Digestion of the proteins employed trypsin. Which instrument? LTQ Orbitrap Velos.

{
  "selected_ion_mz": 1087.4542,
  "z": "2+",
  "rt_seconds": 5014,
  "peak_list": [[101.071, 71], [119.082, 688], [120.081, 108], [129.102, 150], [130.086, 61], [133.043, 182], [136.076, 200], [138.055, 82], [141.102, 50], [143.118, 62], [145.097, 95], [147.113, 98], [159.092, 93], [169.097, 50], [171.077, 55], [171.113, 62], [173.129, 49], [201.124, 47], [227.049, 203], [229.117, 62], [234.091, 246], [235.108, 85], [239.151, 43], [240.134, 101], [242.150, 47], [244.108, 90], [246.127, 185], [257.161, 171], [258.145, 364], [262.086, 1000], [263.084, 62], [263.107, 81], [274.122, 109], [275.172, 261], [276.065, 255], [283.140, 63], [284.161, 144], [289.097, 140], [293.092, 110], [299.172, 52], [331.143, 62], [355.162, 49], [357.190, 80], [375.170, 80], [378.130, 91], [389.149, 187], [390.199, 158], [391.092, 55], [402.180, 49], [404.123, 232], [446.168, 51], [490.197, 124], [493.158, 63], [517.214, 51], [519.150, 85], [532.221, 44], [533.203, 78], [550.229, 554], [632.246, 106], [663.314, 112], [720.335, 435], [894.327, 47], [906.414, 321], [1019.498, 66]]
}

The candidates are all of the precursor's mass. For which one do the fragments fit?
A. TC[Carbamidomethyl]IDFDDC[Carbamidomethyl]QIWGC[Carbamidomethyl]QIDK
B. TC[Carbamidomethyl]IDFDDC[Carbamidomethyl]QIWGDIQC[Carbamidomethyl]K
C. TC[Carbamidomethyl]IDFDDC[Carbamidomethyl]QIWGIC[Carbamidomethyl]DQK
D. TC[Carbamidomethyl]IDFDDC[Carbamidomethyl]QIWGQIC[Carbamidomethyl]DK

The answer is TC[Carbamidomethyl]IDFDDC[Carbamidomethyl]QIWGIC[Carbamidomethyl]DQK, option C. Matched ions (b and y): 8 for A, 8 for B, 11 for C and 8 for D.

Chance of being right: 99%
Explained peaks:
147.11: y(1) +K
275.17: y(2) +Q
390.20: y(3) +D
550.23: y(4) +C[Carbamidomethyl]
663.31: y(5) +I
720.34: y(6) +G
906.41: y(7) +W
1019.50: y(8) +I
262.09: b(2) +TC[Carbamidomethyl]
375.17: b(3) +I
490.20: b(4) +D
129.10: y(1)-H2O
130.09: y(1)-NH3
257.16: y(2)-H2O
258.15: y(2)-NH3
532.22: y(4)-H2O
533.20: y(4)-NH3
234.09: a(2)
143.12: internal GI-CO
171.11: internal GI
201.12: internal ID-CO
229.12: internal ID
242.15: internal QI
244.11: internal WG
246.13: internal C[Carbamidomethyl]I-CO
274.12: internal C[Carbamidomethyl]I
276.07: internal DC[Carbamidomethyl]
289.10: internal C[Carbamidomethyl]Q
331.14: internal GIC[Carbamidomethyl]
357.19: internal IWG
378.13: internal DFD
389.15: internal C[Carbamidomethyl]ID
391.09: internal DDC[Carbamidomethyl]
402.18: internal C[Carbamidomethyl]QI
404.12: internal DC[Carbamidomethyl]Q
446.17: internal GIC[Carbamidomethyl]D
493.16: internal DFDD
519.15: internal DDC[Carbamidomethyl]Q
101.07: imm Q
120.08: imm F
133.04: imm C(cam)
159.09: imm W